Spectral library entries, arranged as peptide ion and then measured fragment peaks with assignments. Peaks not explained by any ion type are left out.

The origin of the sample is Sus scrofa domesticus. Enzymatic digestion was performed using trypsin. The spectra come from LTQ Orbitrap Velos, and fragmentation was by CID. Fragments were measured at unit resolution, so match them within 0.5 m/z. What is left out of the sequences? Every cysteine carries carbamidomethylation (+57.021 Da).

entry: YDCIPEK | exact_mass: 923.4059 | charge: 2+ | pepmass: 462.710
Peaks
(147.19,6%) "y1"
(251.12,30%) "a2"
(261.28,8%) "b2-H2O"
(276.25,7%) "y2"
(279.20,35%) "b2"
(373.33,82%) "y3"
(374.32,9%) "y3 iso1"
(439.22,9%) "b3"
(486.40,13%) "y4"
(487.45,5%) "y4 iso1"
(524.29,10%) "a4"
(552.23,10%) "b4"
(646.38,100%) "y5"
(647.47,14%) "y5 iso1"
(649.39,9%) "b5"
(761.39,40%) "y6"
(762.50,5%) "y6 iso1"
END
Match confidence: probable
Other contenders: YDCLPEK (unlikely)